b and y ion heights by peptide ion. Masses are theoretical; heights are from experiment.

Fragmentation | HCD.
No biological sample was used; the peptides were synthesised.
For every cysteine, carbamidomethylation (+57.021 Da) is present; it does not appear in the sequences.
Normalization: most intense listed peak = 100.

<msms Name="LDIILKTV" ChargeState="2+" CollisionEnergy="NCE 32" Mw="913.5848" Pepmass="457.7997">
<peak_mz>118.086 219.134 229.118 287.202 342.202 343.744 347.229 455.286 460.313 568.370 573.397 686.481 797.513 801.508</peak_mz>
<abundance>13 24 100 1 82 3 76 25 66 1 42 25 5 21</abundance>
<ann>"y1" "y2" "b2" "y5 2+" "b3" "y6 2+" "y3" "b4" "y4" "b5" "y5" "y6" "b7" "y7"</ann>
</msms>

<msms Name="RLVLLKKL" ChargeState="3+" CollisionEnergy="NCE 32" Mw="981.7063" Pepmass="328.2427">
<peak_mz>132.102 251.192 260.197 270.192 307.734 369.261 388.292 482.345 501.376 595.429 614.460 723.524</peak_mz>
<abundance>5 2 54 81 1 100 22 32 10 7 2 9</abundance>
<ann>"y1" "y4 2+" "y2" "b2" "y5 2+" "b3" "y3" "b4" "y4" "b5" "y5" "b6"</ann>
</msms>

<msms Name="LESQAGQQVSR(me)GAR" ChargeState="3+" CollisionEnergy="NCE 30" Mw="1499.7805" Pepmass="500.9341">
<peak_mz>175.119 243.134 330.166 394.230 458.260 486.770 522.289 586.318 629.834 694.355</peak_mz>
<abundance>2 11 1 1 2 18 30 12 100 26</abundance>
<ann>"y1" "b2" "b3" "y7 2+" "y8 2+" "y9 2+" "y10 2+" "y11 2+" "y12 2+" "y13 2+"</ann>
</msms>

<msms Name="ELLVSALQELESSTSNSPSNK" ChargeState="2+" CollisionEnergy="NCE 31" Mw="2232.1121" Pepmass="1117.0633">
<peak_mz>147.113 243.134 261.156 348.188 356.218 445.241 455.286 532.273 542.318 613.356 646.315 726.440 733.348 754.347 834.395 854.498 921.427 983.541 1008.459 1137.502 1250.586 1379.629 1507.687 1620.771 1691.808 1778.840</peak_mz>
<abundance>6 100 14 9 82 92 15 37 5 29 15 14 28 5 22 8 32 19 68 42 41 38 32 26 10 22</abundance>
<ann>"y1" "b2" "y2" "y3" "b3" "y4" "b4" "y5" "b5" "b6" "y6" "b7" "y7" "y14 2+" "y8" "b8" "y9" "b9" "y10" "y11" "y12" "y13" "y14" "y15" "y16" "y17"</ann>
</msms>

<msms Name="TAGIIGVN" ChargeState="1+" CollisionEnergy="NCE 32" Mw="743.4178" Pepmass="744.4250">
<peak_mz>133.061 173.092 230.114 232.129 289.151 343.198 402.235 456.282 513.303</peak_mz>
<abundance>19 11 87 9 8 100 32 16 9</abundance>
<ann>"y1" "b2" "b3" "y2" "y3" "b4" "y4" "b5" "b6"</ann>
</msms>

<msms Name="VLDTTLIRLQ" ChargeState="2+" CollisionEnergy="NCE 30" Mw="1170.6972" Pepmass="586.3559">
<peak_mz>147.076 213.160 260.160 328.187 416.262 429.234 529.346 530.282 642.430 743.477 844.525 912.551 959.552 1025.635 1072.636</peak_mz>
<abundance>6 39 6 18 24 5 38 2 33 33 32 5 100 2 9</abundance>
<ann>"y1" "b2" "y2" "b3" "y3" "b4" "y4" "b5" "y5" "y6" "y7" "b8" "y8" "b9" "y9"</ann>
</msms>

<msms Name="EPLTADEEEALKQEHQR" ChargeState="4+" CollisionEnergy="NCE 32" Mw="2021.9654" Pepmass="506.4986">
<peak_mz>175.119 220.622 227.103 303.178 337.189 380.204 413.220 423.218 440.236 441.234 469.762 504.574 505.281 528.253 561.936 569.279 569.802 627.298 634.323 697.338 698.844 756.358 791.876 792.375 825.433 842.400 938.517 1009.554 1138.596</peak_mz>
<abundance>13 1 3 10 5 4 21 15 18 5 18 15 35 12 7 15 37 1 41 33 40 100 50 46 23 20 7 6 2</abundance>
<ann>"y1" "y3 2+" "b2" "y2" "y8 3+" "y9 3+" "y6 2+" "y10 3+" "y3" "b4" "y7 2+" "y12 3+" "y8 2+" "y13 3+" "y14 3+" "y4" "y9 2+" "b6" "y10 2+" "y5" "y11 2+" "y12 2+" "y13 2+" "b14 2+" "y6" "y14 2+" "y7" "y8" "y9"</ann>
</msms>

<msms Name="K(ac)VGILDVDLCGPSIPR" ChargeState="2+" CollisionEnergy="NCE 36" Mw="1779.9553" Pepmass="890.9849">
<peak_mz>175.119 270.181 272.172 327.203 385.256 440.287 472.288 498.292 553.371 569.341 626.362 668.398 786.393 882.493 899.477 1014.504 1113.572 1228.599 1341.683 1454.767 1511.789 1610.857</peak_mz>
<abundance>11 80 53 100 7 17 2 6 3 20 40 3 34 2 97 58 63 76 92 12 76 7</abundance>
<ann>"y1" "b2" "y2" "b3" "y3" "b4" "y4" "b9 2+" "b5" "y5" "y6" "b6" "y7" "b8" "y8" "y9" "y10" "y11" "y12" "y13" "y14" "y15"</ann>
</msms>